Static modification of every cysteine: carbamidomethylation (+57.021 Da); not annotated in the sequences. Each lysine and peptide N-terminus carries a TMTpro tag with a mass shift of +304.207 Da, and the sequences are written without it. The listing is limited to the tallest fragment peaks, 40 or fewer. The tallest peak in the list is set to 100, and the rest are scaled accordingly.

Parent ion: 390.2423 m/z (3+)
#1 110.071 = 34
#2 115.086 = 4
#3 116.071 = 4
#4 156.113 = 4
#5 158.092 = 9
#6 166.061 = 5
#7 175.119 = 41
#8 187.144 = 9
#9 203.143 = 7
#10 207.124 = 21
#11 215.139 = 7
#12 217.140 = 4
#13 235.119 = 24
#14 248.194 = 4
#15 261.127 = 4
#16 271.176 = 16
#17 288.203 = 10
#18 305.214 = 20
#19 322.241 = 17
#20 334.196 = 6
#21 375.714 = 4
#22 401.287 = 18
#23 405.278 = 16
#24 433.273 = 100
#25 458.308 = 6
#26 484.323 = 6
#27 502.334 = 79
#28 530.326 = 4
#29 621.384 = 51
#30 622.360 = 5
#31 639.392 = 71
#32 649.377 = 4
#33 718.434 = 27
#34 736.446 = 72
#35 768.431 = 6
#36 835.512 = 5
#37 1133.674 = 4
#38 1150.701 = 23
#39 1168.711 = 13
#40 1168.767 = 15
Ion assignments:
mz,ion
175.119,y1 +R
288.203,y2 +L
401.287,y3 +I
502.334,y4 +T
639.392,y5 +H
736.446,y6 +P
433.273,b1 +Q
530.326,b2 +P
334.196,b3^2 +H
768.431,b4 +T
158.092,y1-NH3
271.176,y2-NH3
484.323,y4-H2O
621.384,y5-H2O
622.360,y5-NH3
718.434,y6-H2O
649.377,b3-H2O
375.714,b4-H2O^2
405.278,a1
1168.711,prec
187.144,internal TI-CO
207.124,internal PH-CO
215.139,internal TI
235.119,internal PH
110.071,imm H
305.214,whole tag
Rank 1: QPHTILR, probability 0.99
Modified residues: only the fixed ones
Chemical formula: C46[13C]7H90N14[15N]2O13
Intensity explained: 86%
Backbone bonds with an ion: 6 of 6
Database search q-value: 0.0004
From protein: Synaptogyrin-1 (Syngr1, Q62876)
Residues: 23-29
Species: Rattus norvegicus
Measured neutral mass: 1167.705 Da

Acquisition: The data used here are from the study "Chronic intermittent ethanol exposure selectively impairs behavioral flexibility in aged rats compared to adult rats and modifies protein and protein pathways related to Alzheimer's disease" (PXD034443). Biological source: Rattus norvegicus. The sample: material: hippocampus; time: young adult (8 weeks old at start); extract: phosphopeptide enrichment; tmt mix: ethanol gavage and water gavage rats; fraction: 10. Proteins were digested with trypsin. The instrument was Q Exactive HF.